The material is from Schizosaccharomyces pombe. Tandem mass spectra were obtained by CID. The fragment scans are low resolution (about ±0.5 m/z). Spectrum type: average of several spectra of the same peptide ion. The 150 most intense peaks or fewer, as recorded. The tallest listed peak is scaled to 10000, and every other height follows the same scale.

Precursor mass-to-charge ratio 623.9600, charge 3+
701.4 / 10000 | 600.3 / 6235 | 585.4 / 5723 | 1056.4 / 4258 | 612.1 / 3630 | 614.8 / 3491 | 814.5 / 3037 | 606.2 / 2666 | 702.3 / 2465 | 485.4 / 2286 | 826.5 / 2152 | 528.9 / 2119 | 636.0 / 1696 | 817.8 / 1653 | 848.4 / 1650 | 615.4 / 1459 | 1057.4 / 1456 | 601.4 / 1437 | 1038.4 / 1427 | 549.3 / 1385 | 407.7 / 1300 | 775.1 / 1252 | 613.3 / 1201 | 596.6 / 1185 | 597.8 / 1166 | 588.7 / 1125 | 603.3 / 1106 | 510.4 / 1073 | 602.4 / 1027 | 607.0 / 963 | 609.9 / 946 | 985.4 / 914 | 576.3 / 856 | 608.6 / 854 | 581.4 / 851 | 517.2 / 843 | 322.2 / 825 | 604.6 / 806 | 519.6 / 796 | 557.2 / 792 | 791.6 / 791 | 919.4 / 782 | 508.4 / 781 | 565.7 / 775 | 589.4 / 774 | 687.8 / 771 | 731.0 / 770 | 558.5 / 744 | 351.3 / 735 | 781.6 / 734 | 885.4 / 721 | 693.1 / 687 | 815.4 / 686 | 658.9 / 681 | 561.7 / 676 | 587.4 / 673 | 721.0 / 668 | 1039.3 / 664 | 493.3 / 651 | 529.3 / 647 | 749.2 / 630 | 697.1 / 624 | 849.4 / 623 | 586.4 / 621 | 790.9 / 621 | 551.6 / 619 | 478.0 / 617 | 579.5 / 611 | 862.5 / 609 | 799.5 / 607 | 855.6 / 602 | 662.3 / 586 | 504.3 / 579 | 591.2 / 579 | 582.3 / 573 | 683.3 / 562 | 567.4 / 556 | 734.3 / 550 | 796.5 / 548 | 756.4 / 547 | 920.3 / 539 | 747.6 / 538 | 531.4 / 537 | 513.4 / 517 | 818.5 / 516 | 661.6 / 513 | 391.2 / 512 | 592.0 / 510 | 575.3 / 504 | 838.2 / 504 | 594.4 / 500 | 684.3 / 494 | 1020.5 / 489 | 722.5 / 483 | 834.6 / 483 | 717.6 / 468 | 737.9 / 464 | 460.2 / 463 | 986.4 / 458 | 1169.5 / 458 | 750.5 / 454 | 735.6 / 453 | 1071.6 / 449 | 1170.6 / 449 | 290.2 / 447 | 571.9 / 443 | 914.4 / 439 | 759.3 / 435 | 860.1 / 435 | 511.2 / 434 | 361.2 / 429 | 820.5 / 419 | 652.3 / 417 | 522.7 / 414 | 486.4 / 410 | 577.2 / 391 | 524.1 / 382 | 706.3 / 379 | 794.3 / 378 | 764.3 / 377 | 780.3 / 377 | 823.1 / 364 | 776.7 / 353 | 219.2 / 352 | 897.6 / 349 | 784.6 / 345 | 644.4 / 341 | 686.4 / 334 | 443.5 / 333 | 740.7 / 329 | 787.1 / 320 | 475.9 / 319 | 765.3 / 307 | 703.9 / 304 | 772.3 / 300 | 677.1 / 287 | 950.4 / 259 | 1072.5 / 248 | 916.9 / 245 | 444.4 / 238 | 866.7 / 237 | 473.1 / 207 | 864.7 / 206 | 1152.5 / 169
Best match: AFASTASYDAAITDYFR
Est. probability: 0.99
Modifications: none; Elemental formula: C85H120N20O28; Explained intensity: 44%; Source protein: Bifunctional purine biosynthesis protein ade10 (ade10, O74928); Location: 171-187; Species: Schizosaccharomyces pombe
Interpreted peaks: 701.4 -> y5+; 600.3 -> y4+; 585.4 -> b12++; 1056.4 -> b11+; 814.5 -> y6+; 702.3 -> y5+ M+1; 485.4 -> y3+; 826.5 -> y15++; 528.9 -> b11++; 636.0 -> b13++; 848.4 -> b16++; 1057.4 -> b11+ M+1; 601.4 -> y4+ M+1; 1038.4 -> b11-H2O+; 549.3 -> b6+; 407.7 -> y6++; 775.1 -> b15++; 985.4 -> b10+; 576.3 -> b12-H2O++; 322.2 -> y2+; 885.4 -> y7+; 815.4 -> y6+ M+1; 1039.3 -> b11-H2O+ M+1; 986.4 -> b10+ M+1; 1169.5 -> b12+; 1071.6 -> y9+; 290.2 -> b3+; 914.4 -> b9+; 486.4 -> y3+ M+1; 219.2 -> b2+; 1072.5 -> y9+ M+1